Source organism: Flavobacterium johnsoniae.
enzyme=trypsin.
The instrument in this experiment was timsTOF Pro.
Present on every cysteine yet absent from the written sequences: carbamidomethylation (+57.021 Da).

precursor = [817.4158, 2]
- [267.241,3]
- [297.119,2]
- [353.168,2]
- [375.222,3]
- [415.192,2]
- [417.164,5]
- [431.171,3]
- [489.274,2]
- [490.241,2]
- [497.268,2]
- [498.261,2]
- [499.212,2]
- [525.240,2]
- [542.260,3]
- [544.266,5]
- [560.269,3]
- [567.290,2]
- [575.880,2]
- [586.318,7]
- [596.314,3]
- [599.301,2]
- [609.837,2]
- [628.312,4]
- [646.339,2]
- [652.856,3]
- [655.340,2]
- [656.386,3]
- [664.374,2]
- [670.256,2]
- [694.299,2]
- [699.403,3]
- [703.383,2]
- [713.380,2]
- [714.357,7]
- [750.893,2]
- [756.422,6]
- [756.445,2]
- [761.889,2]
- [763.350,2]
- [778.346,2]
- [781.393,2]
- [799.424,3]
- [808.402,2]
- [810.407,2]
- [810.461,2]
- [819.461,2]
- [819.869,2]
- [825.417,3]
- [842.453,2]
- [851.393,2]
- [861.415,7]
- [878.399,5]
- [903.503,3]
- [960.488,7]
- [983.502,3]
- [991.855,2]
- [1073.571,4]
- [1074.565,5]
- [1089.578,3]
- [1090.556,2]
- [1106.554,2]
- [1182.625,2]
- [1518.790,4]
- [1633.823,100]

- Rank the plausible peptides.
  DDVSKWFGLPNIDK - 0.99

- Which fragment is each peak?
  375.222 → y3 +IDK
489.274 → y4 +N
586.318 → y5 +P
699.403 → y6 +L
756.422 → y7 +G
903.503 → y8 +F
1089.578 → y9 +W
652.856 → y11^2 +SK
1518.790 → y13 +DV
417.164 → b4
878.399 → b7 +KWF
750.893 → y13-H2O^2
808.402 → p-H2O^2
1633.823 → p

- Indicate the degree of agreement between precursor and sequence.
  Calculation gives m/z 817.4147, hence an error of +1.4 ppm.

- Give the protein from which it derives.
  Outermembrane protein (SAMN05444388_10461, A0A1M5M656), residues 191 to 204.

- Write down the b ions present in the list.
  b4 and b7.